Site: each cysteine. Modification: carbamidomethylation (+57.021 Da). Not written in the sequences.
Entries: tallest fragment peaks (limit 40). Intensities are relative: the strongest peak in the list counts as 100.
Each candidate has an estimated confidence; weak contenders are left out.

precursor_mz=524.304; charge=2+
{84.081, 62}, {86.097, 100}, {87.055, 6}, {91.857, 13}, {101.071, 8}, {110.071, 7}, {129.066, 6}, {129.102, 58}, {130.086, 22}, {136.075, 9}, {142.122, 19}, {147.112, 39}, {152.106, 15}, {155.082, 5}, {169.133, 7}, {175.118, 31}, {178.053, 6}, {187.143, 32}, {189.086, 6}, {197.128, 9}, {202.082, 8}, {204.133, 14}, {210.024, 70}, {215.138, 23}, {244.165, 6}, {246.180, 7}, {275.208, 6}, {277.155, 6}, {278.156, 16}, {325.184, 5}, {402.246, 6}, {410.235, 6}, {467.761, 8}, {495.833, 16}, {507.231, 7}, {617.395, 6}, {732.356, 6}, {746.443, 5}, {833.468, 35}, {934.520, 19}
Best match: LTSETQLKK
Match confidence: very strong
Other possibilities: none in contention
Calculated mass: 1046.5972 Da | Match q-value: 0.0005 | Protein match: Importin subunit beta-1 (KAP95, Q06142) | Location: 23-31 | Species: Saccharomyces cerevisiae | Stretches of unproven order: T5-L7
Peaks accounted for: 147.112 y1 +K, 275.208 y2 +K, 617.395 y5 +TQL, 746.443 y6 +E, 833.468 y7 +S, 934.520 y8 +T, 467.761 y8++, 215.138 b2 +LT, 129.102 y1-H2O, 130.086 y1-NH3, 197.128 b2-H2O, 187.143 a2, 189.086 internal TS, 84.081 imm K-NH3, 86.097 imm L/I, 101.071 imm Q

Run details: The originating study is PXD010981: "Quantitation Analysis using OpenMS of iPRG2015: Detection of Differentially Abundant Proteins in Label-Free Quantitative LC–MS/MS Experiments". This one is from Saccharomyces cerevisiae. Conditions of this sample: strain: S288c (ATCC 204508); material: tryptic digest of whole cells with spiked-in protein digests; spike-in mixture: sample 1. Proteins were digested with trypsin. Spectra from Q Exactive, fragmentation method HCD.